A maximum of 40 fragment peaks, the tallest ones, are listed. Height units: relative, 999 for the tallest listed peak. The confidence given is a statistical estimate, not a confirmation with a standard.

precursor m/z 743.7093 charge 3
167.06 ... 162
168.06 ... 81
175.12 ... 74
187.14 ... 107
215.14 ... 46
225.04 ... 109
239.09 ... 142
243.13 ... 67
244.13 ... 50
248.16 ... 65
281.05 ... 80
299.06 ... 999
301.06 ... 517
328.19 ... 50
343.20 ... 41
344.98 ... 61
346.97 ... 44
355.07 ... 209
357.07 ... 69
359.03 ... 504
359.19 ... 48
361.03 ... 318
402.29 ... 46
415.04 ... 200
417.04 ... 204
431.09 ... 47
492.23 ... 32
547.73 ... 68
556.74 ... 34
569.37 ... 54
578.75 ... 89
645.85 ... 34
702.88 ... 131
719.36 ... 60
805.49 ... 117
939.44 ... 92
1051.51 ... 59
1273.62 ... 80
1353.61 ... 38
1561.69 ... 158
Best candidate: KDVLIVHAAGND(cam)GYNIDETK (prob. 0.65)
Neutral mass: 2228.106 Da
Annotated peaks:
167.06 ... 162 "unassigned"
168.06 ... 81 "unassigned"
175.12 ... 74 "unassigned"
187.14 ... 107 "unassigned"
215.14 ... 46 "unassigned"
225.04 ... 109 "unassigned"
239.09 ... 142 "unassigned"
243.13 ... 67 "unassigned"
244.13 ... 50 "b2"
248.16 ... 65 "y2"
281.05 ... 80 "unassigned"
299.06 ... 999 "unassigned"
301.06 ... 517 "unassigned"
328.19 ... 50 "unassigned"
343.20 ... 41 "b3"
344.98 ... 61 "unassigned"
346.97 ... 44 "unassigned"
355.07 ... 209 "unassigned"
357.07 ... 69 "unassigned"
359.03 ... 504 "unassigned"
359.19 ... 48 "y3-H2O"
361.03 ... 318 "unassigned"
402.29 ... 46 "unassigned"
415.04 ... 200 "unassigned"
417.04 ... 204 "unassigned"
431.09 ... 47 "unassigned"
492.23 ... 32 "y4"
547.73 ... 68 "y9-NH3²⁺"
556.74 ... 34 "unassigned"
569.37 ... 54 "b5"
578.75 ... 89 "unassigned"
645.85 ... 34 "b12²⁺"
702.88 ... 131 "unassigned"
719.36 ... 60 "y6"
805.49 ... 117 "b7"
939.44 ... 92 "y8"
1051.51 ... 59 "unassigned"
1273.62 ... 80 "unassigned"
1353.61 ... 38 "y12"
1561.69 ... 158 "y14"

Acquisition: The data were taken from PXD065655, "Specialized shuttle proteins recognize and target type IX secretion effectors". Organism(s): Flavobacterium johnsoniae. Experimental condition: strain: CJ1827 (streptomycin-resistant derivative of ATCC 17061); material: cell lysate; medium: Casitone Yeast Extract (CYE); extract: anti-GFP co-immunoprecipitation after DSSO cross-linking. Protein digestion was performed with trypsin. MS used: Q Exactive Plus. Peaks come from MaxQuant's processed lists, in which most multiply charged fragments are given as 1+.